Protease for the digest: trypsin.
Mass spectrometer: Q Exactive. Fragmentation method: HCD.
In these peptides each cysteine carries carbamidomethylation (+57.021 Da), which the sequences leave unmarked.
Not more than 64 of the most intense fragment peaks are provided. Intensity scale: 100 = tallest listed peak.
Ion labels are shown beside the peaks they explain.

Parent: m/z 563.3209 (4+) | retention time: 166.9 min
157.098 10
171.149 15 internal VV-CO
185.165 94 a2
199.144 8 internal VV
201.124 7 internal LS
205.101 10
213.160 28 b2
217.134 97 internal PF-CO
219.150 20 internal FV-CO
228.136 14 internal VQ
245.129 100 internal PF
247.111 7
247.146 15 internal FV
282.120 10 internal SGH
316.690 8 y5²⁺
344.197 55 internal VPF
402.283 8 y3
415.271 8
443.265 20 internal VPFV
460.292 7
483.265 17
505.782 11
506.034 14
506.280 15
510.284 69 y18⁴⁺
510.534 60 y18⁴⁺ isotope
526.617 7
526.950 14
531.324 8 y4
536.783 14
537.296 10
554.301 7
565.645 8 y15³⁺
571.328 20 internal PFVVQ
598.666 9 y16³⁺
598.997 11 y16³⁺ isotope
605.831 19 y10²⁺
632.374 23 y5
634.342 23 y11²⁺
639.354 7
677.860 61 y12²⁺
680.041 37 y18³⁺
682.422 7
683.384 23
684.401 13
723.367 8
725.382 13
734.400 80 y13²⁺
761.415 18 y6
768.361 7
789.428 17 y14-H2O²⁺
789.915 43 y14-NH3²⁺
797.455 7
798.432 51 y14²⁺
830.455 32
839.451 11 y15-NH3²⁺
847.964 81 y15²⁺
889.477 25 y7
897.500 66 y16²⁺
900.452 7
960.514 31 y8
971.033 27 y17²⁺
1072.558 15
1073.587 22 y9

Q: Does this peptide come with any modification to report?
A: No, nothing to report.

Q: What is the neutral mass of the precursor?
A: From (m/z − 1.00728) × 4 we get 2249.254 Da.

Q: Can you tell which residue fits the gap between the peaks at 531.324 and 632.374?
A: The step is 101.050; threonine (T) has residue mass 101.048 and matches it.

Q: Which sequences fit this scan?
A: LVPFVVQLSGHLAQETERVK, very high